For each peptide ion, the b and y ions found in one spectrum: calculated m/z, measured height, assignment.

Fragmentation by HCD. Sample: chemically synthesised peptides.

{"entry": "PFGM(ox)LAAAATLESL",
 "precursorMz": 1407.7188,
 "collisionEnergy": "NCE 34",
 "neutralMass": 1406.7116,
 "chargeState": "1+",
 "mass": [132.1019,219.1339,245.1284,302.1499,348.1765,449.1853,461.2606,562.2694,633.3065,704.3436,775.3807,846.4178,947.4655,1060.5496,1189.5922],
 "i": [0.007,0.019,0.133,0.460,0.015,1.000,0.013,0.542,0.585,0.491,0.333,0.134,0.046,0.013,0.012],
 "label": ["y1","y2","b2","b3","y3","b4","y4","b5","b6","b7","b8","b9","b10","b11","b12"]}

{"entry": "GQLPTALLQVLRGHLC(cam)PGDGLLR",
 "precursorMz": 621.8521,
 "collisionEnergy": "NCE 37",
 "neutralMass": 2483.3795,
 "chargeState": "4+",
 "mass": [175.1190,186.0873,299.1714,364.2085,444.2238,458.3085,630.3569,639.6999,663.3789,675.8566,676.3667,697.0615,727.4097,729.4124,732.3986,781.9329,845.9621,887.4404,902.5042,959.0462,994.5648,1045.0886,1194.6049],
 "i": [0.133,1.000,0.101,0.118,0.040,0.351,0.070,0.041,0.046,0.031,0.036,0.047,0.367,0.192,0.092,0.196,0.385,0.104,0.464,0.245,0.307,0.273,0.037],
 "label": ["y1","b2","b3","y7²⁺","y8²⁺","y4","y6","y17³⁺","y18³⁺","y12²⁺","b19³⁺","y19³⁺","y7","y20³⁺","y13²⁺","y14²⁺","y15²⁺","y8","y16²⁺","y17²⁺","y18²⁺","y19²⁺","y11"]}

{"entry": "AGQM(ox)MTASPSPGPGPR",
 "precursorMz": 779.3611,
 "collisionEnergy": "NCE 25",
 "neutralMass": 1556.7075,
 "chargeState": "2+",
 "mass": [129.0659,257.1244,272.1717,329.1932,404.1598,426.2459,483.2674,535.2003,580.3202,636.2480,651.3025,667.3522,707.2851,715.3318,743.8425,764.4050,794.3171,851.4370,891.3699,922.4741,978.4019,1023.5218,1132.4762,1154.5623,1301.5977],
 "i": [0.006,0.066,0.006,0.010,0.168,0.062,0.013,0.169,0.372,0.136,0.135,0.059,0.235,0.114,0.051,1.000,0.267,0.693,0.009,0.441,0.137,0.453,0.024,0.238,0.078],
 "label": ["b2","b3","y2","y3","b4","y4","y5","b5","y6","b6","y13²⁺","y7","b7","y14²⁺","y15²⁺","y8","b8","y9","b9","y10","b10","y11","b12","y12","y13"]}

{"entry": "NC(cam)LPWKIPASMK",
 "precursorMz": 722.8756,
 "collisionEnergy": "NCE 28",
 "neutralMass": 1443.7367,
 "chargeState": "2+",
 "mass": [147.1128,275.0808,278.1533,365.1853,388.1649,436.2224,480.7704,485.2177,529.2968,533.2752,584.3026,585.8388,646.3593,649.8228,665.8541,774.4542,799.3920,912.4760,960.5335,1057.5863,1080.5659,1167.5979,1170.6704,1298.6384],
 "i": [0.078,0.707,0.057,0.053,0.441,0.009,0.017,0.020,0.158,0.454,0.017,0.135,0.109,0.007,0.051,0.083,0.024,0.161,0.071,1.000,0.016,0.036,0.107,0.023],
 "label": ["y1","b2","y2","y3","b3","y4","y8²⁺","b4","y9²⁺","y5","b10²⁺","y10²⁺","y6","b11²⁺","y11²⁺","y7","b6","b7","y8","y9","b9","b10","y10","b11"]}